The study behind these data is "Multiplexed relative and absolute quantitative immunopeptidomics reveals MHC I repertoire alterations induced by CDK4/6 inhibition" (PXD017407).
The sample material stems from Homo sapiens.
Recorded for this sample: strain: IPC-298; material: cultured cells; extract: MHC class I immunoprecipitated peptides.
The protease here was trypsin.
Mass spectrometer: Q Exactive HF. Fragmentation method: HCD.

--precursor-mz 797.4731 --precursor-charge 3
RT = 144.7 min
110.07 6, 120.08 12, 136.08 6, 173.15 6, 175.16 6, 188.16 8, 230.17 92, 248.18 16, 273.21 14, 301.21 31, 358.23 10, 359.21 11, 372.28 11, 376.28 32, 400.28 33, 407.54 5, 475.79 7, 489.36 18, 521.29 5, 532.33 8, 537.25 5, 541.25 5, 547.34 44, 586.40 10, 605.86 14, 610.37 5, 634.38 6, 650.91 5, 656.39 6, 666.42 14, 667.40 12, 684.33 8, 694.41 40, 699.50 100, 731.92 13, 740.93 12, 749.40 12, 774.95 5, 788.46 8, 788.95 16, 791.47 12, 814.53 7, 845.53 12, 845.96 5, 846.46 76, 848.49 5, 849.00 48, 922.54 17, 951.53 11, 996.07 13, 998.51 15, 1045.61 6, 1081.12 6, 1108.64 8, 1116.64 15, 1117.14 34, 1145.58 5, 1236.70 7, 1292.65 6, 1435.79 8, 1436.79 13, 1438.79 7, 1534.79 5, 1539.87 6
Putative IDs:
1. (tmt)-AVFFPGNQEK(tmt)DPLLK(tmt), probability 0.99
Modified residues: a TMT 6/10/11-plex tag on the N-terminus, a TMT 6/10/11-plex tag on K10 and a TMT 6/10/11-plex tag on K15
Elemental formula: C104[13C]12H183N22[15N]3O28
Theoretical neutral mass: 2389.3978 Da
Intensity explained: 65%
Bond coverage: 12 of 14
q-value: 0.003
From protein: Transmembrane glycoprotein NMB (GPNMB, Q14956)
Location: 550-564
Species: Homo sapiens
Precursor neutral mass: 2389.397 Da
Residues whose order the peaks leave open: N7-Q8, P12-L13
Labelled peaks:
mz,ion
376.28,y1
489.36,y2
699.50,y4
814.53,y5
586.40,y6²⁺
650.91,y7²⁺
849.00,y11²⁺
922.54,y12²⁺
996.07,y13²⁺
1045.61,y14²⁺
301.21,b1
400.28,b2
547.34,b3
694.41,b4
791.47,b5
848.49,b6
788.95,b10²⁺
846.46,b11²⁺
951.53,b13²⁺
273.21,a1
372.28,a2
666.42,a4
120.08,imm F
230.17,whole tag